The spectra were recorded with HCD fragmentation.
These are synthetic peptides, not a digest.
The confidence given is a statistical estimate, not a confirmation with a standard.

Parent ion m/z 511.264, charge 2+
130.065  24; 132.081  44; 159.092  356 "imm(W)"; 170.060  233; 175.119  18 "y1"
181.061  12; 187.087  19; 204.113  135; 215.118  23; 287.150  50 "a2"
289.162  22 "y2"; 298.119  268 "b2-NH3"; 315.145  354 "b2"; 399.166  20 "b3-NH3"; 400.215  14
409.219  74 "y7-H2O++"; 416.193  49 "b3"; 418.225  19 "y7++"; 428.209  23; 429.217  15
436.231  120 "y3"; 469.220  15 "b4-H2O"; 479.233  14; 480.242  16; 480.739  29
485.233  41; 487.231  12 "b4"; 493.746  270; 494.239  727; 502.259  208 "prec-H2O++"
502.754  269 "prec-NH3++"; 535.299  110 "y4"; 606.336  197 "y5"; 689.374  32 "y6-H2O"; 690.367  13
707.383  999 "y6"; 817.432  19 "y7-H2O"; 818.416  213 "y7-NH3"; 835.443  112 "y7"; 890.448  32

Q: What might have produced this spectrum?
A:
1. WQTAVFNR (prob. 0.99)

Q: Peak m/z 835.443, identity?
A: At m/z 835.443: y7, corresponding to the last 7 residues (QTAVFNR), charge 1+.